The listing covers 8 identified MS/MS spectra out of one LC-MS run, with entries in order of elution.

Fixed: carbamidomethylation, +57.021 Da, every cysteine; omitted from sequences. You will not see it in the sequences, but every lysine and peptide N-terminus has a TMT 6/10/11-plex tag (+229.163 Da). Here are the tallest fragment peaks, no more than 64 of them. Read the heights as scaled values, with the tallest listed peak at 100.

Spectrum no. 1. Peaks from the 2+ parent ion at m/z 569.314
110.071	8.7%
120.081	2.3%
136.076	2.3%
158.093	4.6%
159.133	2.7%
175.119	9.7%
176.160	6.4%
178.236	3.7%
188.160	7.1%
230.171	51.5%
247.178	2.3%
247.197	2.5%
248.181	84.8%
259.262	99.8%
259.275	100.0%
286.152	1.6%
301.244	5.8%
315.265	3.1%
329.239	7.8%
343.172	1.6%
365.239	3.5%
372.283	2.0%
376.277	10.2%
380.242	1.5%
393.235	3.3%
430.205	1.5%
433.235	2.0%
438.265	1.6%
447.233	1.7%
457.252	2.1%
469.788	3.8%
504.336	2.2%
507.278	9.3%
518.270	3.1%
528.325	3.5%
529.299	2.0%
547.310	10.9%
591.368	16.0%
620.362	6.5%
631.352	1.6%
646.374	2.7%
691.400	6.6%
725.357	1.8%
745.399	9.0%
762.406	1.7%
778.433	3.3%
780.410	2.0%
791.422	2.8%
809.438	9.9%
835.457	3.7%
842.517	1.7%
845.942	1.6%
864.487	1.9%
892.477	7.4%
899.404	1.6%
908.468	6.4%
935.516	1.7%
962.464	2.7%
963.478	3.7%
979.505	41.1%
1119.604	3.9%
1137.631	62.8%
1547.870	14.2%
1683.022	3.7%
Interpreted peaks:
p: 1137.631
cleaved tag: 230.171
y1: 175.119
b2: 507.278
y8: 745.399
b7: 892.477
b4: 691.400
b3: 620.362
y1-NH3: 158.093
b6: 835.457
a1: 365.239
b1: 393.235
b5: 778.433
y6: 518.270
imm(Y): 136.076
y5: 447.233
y4-NH3: 343.172
y3-NH3: 286.152
y7: 631.352
y5-NH3: 430.205
Best candidate: YNIASGGAR - 0.90
Monoisotopic mass: 1136.6141 Da
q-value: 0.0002

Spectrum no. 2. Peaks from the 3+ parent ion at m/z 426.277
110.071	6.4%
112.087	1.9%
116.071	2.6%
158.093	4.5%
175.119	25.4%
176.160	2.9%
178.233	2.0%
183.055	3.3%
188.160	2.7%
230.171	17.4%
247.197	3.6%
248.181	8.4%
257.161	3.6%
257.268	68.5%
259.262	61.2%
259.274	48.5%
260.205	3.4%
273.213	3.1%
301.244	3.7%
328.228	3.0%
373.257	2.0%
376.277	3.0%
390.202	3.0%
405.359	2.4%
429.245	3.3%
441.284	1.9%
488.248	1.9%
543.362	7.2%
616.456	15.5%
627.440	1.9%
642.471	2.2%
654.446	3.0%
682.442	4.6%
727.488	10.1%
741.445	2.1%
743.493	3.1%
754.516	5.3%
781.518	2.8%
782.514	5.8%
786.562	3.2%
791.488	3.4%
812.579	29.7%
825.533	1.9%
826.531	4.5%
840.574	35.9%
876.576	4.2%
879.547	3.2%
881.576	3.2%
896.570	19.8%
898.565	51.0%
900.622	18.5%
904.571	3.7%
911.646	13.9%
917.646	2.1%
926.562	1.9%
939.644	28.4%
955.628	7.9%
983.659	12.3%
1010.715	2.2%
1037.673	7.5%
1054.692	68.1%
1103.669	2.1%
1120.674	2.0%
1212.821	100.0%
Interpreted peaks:
b4-CH4SO: 840.574
b5-CH4SO: 939.644
y1: 175.119
y6: 900.622
cleaved tag: 230.171
b3-CH4SO: 727.488
y5: 543.362
y1-NH3: 158.093
a4: 876.576
b4: 904.571
y2-NH3: 257.161
b3: 791.488
y3: 373.257
imm(R-NH3): 112.087
Best candidate: M[Oxidation]KGIVVR - 0.90
Monoisotopic mass: 1275.8103 Da
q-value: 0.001

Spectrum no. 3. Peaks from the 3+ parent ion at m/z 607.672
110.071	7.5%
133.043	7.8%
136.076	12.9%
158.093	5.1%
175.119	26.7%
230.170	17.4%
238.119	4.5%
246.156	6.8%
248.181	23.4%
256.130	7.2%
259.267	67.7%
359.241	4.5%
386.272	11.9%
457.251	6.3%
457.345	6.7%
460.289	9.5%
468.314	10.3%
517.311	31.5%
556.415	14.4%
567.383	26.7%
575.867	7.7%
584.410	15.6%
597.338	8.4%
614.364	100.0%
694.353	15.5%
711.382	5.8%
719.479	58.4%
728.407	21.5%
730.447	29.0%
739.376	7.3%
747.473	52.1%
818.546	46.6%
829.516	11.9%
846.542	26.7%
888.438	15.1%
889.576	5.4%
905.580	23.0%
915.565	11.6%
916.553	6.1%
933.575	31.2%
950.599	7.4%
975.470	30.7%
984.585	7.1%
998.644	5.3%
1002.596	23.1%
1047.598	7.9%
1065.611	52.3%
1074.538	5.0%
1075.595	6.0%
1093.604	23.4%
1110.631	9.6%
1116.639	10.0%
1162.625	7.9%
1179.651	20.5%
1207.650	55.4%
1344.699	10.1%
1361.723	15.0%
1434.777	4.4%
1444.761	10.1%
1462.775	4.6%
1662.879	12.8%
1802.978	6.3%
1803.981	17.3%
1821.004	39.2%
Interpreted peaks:
y6: 614.364
a4: 719.479
b8: 1207.650
a7: 1065.611
b4: 747.473
a5: 818.546
p: 1821.004
y5: 517.311
b6: 933.575
y9: 975.470
b4-NH3: 730.447
b5: 846.542
y1: 175.119
b3-NH3: 567.383
b7: 1093.604
a6: 905.580
y7: 728.407
a8: 1179.651
cleaved tag: 230.170
b3: 584.410
y8: 888.438
b10: 1361.723
a3: 556.415
imm(Y): 136.076
b5-NH3: 829.516
b1: 386.272
b6-H2O: 915.565
b2-NH3: 468.314
b10-NH3: 1344.699
b11-H2O: 1444.761
y4: 460.289
y6-NH3: 597.338
imm(C(cam)): 133.043
int. PGT: 256.130
y2: 246.156
a2: 457.345
b6-NH3: 916.553
b7-H2O: 1075.595
y7-NH3: 711.382
y1-NH3: 158.093
y10: 1074.538
b11: 1462.775
y3: 359.241
int. PGT-H2O: 238.119
a11: 1434.777
Best candidate: RVVYVSCNPGTLAR - 0.99
Monoisotopic mass: 1819.9930 Da
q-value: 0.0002

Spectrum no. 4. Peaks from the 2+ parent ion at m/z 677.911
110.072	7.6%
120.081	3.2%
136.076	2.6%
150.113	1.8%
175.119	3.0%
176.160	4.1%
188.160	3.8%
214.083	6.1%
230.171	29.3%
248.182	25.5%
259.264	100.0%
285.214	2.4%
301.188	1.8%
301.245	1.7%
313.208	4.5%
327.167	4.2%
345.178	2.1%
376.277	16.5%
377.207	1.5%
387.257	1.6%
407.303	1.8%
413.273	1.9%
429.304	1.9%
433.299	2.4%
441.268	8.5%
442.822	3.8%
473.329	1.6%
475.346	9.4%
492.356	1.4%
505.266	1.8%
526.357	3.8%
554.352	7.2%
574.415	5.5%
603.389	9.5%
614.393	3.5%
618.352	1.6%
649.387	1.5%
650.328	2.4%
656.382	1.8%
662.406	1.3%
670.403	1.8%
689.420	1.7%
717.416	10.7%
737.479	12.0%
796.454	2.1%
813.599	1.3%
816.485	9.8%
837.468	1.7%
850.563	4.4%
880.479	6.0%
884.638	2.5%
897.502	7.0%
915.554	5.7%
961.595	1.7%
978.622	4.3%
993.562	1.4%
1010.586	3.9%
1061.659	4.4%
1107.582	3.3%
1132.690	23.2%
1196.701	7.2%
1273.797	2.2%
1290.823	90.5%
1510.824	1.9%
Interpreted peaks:
cleaved tag: 230.171
y1: 376.277
y4: 737.479
b4-CH4SO: 717.416
b5-CH4SO: 816.485
y2: 475.346
b2-CH4SO: 441.268
b3-CH4SO: 554.352
b5: 880.479
b6-CH4SO: 915.554
y3: 574.415
y5: 850.563
y6: 978.622
imm(Y): 136.076
b2: 505.266
y6-NH3: 961.595
b3: 618.352
b1: 377.207
Best candidate: M[Oxidation]QIYVVK - 0.90
Monoisotopic mass: 1353.8096 Da
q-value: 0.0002

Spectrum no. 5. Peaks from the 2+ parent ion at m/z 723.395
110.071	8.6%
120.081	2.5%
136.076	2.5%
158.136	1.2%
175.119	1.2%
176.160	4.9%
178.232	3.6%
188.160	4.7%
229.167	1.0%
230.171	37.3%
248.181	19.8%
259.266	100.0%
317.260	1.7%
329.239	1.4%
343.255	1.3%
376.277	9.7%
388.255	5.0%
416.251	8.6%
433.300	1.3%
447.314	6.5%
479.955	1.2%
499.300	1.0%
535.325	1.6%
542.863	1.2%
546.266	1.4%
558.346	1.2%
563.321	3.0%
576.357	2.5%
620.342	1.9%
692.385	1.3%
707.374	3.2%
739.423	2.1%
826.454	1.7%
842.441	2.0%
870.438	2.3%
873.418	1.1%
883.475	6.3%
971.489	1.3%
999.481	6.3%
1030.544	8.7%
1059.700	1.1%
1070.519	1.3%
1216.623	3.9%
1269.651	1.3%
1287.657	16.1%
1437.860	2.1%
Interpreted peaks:
cleaved tag: 230.171
y1: 376.277
y7: 1030.544
b1: 416.251
y2: 447.314
y6: 883.475
b6: 999.481
a1: 388.255
b4: 707.374
b2: 563.321
imm(Y): 136.076
y3: 576.357
imm(F): 120.081
b5: 870.438
y4: 739.423
a5: 842.441
b3: 620.342
y5: 826.454
a2: 535.325
b7: 1070.519
a6: 971.489
y3-H2O: 558.346
Best candidate: WFGSYEAK - 0.99
Monoisotopic mass: 1444.7756 Da
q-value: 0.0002

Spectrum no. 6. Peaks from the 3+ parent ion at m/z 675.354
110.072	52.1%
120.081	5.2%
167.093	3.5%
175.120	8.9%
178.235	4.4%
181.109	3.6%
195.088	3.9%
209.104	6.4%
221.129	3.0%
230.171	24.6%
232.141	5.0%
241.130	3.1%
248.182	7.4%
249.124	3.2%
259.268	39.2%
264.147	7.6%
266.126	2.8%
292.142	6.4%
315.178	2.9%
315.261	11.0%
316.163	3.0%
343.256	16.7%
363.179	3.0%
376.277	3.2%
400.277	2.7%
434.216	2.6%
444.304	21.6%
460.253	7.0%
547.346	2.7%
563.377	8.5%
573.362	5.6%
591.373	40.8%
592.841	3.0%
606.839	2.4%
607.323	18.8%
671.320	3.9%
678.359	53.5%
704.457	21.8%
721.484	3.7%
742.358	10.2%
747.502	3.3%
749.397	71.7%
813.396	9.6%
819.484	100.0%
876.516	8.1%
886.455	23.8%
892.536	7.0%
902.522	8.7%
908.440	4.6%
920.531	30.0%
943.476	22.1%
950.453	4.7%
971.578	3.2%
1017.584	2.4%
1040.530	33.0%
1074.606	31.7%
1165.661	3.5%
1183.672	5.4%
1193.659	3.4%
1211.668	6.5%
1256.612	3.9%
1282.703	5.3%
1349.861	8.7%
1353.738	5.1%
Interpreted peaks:
b5: 819.484
y7-CH4SO: 749.397
y6-CH4SO: 678.359
imm(H): 110.072
b3: 591.373
y10-CH4SO: 1040.530
b8: 1074.606
b6: 920.531
cleaved tag: 230.171
y8-CH4SO: 886.455
y9-CH4SO: 943.476
b4: 704.457
b2: 444.304
y5-CH4SO: 607.323
b1: 343.256
a1: 315.261
y6: 742.358
y7: 813.396
y1: 175.120
b6-H2O: 902.522
a3: 563.377
a6: 892.536
y4-CH4SO: 460.253
b9: 1211.668
int. HA: 209.104
int. PGH: 292.142
b3-H2O: 573.362
a9: 1183.672
b10: 1282.703
imm(F): 120.081
b11: 1353.738
y8: 950.453
int. GH: 195.088
y12-CH4SO: 1256.612
y5: 671.320
int. HA-CO: 181.109
int. GH-CO: 167.093
b9-H2O: 1193.659
int. TF: 249.124
int. TF-CO: 221.129
int. PGHA: 363.179
int. GHA: 266.126
int. PGHAA: 434.216
b7: 1017.584
Best candidate: ITFLDTPGHAAFTTM[Oxidation]R - 0.99
Monoisotopic mass: 2023.0400 Da
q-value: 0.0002

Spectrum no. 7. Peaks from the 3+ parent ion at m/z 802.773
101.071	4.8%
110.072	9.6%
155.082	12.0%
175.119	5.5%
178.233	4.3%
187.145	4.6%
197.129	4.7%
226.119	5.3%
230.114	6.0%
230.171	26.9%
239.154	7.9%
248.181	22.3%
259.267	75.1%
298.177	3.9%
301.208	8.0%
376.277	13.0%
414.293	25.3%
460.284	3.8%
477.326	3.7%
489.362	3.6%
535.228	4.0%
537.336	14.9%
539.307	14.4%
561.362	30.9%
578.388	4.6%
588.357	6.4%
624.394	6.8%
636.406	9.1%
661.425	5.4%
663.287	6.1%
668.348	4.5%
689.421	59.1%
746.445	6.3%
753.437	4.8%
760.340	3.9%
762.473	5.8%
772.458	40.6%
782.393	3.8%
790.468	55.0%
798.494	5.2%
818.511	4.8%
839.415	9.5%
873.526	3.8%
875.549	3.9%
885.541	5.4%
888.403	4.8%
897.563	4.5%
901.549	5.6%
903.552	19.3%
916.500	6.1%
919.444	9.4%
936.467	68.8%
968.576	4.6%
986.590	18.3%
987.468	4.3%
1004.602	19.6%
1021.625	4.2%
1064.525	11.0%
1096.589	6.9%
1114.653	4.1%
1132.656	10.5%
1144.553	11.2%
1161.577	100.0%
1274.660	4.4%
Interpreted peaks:
y11: 1161.577
y8: 936.467
b4: 689.421
b5: 790.468
b5-H2O: 772.458
b3: 561.362
cleaved tag: 230.171
b2: 414.293
b7: 1004.602
b6: 903.552
b7-H2O: 986.590
y4: 539.307
int. PG: 155.082
y11-NH3: 1144.553
y10: 1064.525
b8: 1132.656
imm(H): 110.072
y7: 839.415
y8-NH3: 919.444
b1: 301.208
int. PGNEHQ: 663.287
int. QT: 230.114
a5: 762.473
y1: 175.119
a4: 661.425
b6-H2O: 885.541
int. PGA: 226.119
imm(Q): 101.071
y5: 668.348
y12: 1274.660
b8-H2O: 1114.653
int. PGNEH: 535.228
y6: 782.393
Best candidate: ALFQTLTQLPGAPGNEHQVR - 0.99
Monoisotopic mass: 2405.3018 Da
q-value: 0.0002
Likely co-fragmented peptide: STGLPLVLHGGTGIPTADIK, charge 3, m/z 802.48; its peaks: y1 376.277, y2 489.362, b4 588.357, b6 798.494, y6 873.526, b7 897.563

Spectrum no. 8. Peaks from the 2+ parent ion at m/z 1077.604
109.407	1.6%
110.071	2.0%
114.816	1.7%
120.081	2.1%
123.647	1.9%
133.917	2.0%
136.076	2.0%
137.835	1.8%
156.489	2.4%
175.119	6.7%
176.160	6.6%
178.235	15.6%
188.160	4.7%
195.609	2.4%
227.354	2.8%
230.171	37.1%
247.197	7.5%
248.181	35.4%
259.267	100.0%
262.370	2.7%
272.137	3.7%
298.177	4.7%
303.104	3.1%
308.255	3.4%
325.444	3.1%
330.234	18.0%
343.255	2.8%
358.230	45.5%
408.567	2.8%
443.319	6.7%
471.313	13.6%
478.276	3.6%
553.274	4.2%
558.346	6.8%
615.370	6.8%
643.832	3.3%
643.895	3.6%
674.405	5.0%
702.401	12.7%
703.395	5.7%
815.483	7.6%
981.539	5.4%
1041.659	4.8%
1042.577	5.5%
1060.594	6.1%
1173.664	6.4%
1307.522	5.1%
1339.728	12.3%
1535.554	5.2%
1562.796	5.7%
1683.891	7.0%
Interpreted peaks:
b1: 358.230
cleaved tag: 230.171
a1: 330.234
b2: 471.313
b5: 702.401
y12: 1339.728
b6: 815.483
y16: 1683.891
b4: 615.370
b3: 558.346
y1: 175.119
a2: 443.319
b10: 1173.664
b9: 1060.594
b9-H2O: 1042.577
y8: 981.539
a5: 674.405
y4: 553.274
y2-NH3: 272.137
imm(Y): 136.076
Best candidate: QISGSIGTSLITTIYTNR - 0.99
Monoisotopic mass: 2153.1895 Da
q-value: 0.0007

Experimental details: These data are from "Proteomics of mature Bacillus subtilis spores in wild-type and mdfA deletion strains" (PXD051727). Biological source: Bacillus subtilis PY79. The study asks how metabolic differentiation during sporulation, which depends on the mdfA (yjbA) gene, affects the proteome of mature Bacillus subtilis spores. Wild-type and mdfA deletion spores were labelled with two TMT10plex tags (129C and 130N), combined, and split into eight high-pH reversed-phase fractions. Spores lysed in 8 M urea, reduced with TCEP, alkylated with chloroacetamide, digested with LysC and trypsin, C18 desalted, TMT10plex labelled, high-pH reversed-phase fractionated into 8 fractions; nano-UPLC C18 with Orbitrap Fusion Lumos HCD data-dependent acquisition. Experimental condition: strain: PY79; material: mature spores; extract: high pH reversed-phase peptide fraction; fraction: 7. The digest was prepared with trypsin.